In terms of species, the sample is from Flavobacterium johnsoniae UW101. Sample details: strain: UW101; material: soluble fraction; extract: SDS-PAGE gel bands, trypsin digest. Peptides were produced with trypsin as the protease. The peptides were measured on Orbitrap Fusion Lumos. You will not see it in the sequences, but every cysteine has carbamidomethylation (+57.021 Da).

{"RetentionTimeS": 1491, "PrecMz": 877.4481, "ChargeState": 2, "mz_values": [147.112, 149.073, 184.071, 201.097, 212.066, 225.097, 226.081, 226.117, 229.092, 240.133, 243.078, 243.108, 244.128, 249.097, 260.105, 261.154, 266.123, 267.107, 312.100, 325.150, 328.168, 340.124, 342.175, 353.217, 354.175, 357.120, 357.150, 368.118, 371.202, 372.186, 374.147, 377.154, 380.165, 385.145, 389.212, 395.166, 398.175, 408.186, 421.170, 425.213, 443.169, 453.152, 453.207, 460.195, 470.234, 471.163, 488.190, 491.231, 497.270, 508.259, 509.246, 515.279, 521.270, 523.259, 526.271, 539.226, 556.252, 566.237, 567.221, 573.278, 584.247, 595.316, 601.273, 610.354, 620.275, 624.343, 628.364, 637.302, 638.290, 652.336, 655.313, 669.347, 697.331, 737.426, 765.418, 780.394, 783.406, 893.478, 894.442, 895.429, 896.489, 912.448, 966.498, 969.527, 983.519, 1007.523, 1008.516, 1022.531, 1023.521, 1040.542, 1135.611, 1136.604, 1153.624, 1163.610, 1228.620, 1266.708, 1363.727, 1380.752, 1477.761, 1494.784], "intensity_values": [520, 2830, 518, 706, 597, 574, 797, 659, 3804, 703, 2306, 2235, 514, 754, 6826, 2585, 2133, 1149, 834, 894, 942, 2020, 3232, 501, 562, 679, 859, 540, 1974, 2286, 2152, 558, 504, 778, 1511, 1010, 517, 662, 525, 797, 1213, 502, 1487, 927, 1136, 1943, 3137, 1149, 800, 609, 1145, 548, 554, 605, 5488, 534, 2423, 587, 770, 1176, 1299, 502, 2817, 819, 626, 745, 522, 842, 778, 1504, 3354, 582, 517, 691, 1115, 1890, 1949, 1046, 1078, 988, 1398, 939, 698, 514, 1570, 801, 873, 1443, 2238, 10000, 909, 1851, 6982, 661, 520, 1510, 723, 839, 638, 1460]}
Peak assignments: y(1) +K = 147.112; y(2) +N = 261.154; y(3) +Q = 389.212; y(4) +H = 526.271; y(5) +E = 655.313; y(6) +K = 783.406; y(7) +L = 896.489; y(8) +S = 983.519; y(9) +G = 1040.542; y(10) +L = 1153.624; y(11) +L = 1266.708; y(12) +N = 1380.752; y(13) +N = 1494.784; b(2) +MQ = 260.105; b(3) +N = 374.147; b(4) +N = 488.190; b(5) +L = 601.273; b(11) = 1228.620; y(2)-NH3 = 244.128; y(3)-H2O = 371.202; y(3)-NH3 = 372.186; y(4)-H2O = 508.259; y(4)-NH3 = 509.246; y(5)-H2O = 637.302; y(5)-NH3 = 638.290; y(8)-NH3 = 966.498; y(9)-H2O = 1022.531; y(9)-NH3 = 1023.521; y(10)-H2O = 1135.611; y(10)-NH3 = 1136.604; y(12)-NH3 = 1363.727; y(13)-NH3 = 1477.761; b(2)-NH3 = 243.078; b(3)-NH3 = 357.120; b(4)-NH3 = 471.163; b(5)-NH3 = 584.247; b(6)-NH3 = 697.331; a(4) = 460.195; a(5) = 573.278; int. NN-CO = 201.097; int. NN = 229.092; int. QN = 243.108; int. EH-H2O = 249.097; int. HQ = 266.123; int. EH = 267.107; int. NNL = 342.175; int. QNN = 357.150; int. EHQ-H2O = 377.154; int. HQN = 380.165; int. EHQ = 395.166; int. QNNL = 470.234; int. KEHQ = 523.259
Top hit: MQNNLLGSLKEHQNK (0.99)
Formula: C73H124N24O24S
Precursor error: -7.1 ppm
Matched intensity: 70%
Taxon: Flavobacterium johnsoniae
Cleavage: one end was not made by the enzyme
Order not shown by the fragments: M1-Q2